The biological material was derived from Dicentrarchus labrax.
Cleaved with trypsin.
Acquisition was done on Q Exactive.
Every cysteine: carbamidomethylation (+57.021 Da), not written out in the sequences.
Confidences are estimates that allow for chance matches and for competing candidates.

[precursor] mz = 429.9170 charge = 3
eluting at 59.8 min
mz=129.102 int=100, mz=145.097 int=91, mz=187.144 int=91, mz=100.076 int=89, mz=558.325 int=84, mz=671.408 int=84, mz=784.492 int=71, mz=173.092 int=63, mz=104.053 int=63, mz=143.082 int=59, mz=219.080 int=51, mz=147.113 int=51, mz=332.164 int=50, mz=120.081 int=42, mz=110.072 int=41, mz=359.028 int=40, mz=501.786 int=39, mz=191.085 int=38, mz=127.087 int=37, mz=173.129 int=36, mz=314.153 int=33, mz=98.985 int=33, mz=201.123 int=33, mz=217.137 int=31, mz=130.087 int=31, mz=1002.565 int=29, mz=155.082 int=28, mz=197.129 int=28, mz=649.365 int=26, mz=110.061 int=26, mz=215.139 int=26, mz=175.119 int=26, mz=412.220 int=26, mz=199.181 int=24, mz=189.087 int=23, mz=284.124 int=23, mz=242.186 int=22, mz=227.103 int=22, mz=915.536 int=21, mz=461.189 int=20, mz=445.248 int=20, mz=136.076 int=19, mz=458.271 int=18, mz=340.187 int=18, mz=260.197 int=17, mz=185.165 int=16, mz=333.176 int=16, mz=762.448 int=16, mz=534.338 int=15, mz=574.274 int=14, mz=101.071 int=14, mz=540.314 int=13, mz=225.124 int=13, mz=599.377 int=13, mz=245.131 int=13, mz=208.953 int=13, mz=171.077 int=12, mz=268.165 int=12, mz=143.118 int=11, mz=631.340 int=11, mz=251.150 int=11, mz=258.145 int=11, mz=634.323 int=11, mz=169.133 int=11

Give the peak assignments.
* 147.113 = y1
* 333.176 = y3
* 558.325 = y5
* 671.408 = y6
* 784.492 = y7
* 915.536 = y8
* 458.271 = y8(2+)
* 1002.565 = y9
* 501.786 = y9(2+)
* 173.092 = b2
* 129.102 = y1-H2O
* 130.087 = y1-NH3
* 258.145 = y2-H2O
* 412.220 = y4-H2O
* 540.314 = y5-H2O
* 155.082 = b2-H2O
* 268.165 = b3-H2O
* 145.097 = a2
* 284.124 = internal PGE
* 314.153 = internal LSM-H2O
* 332.164 = internal LSM
* 445.248 = internal LSML
* 104.053 = imm M

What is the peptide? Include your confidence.
ATLSMLLKPGEK, probability 99%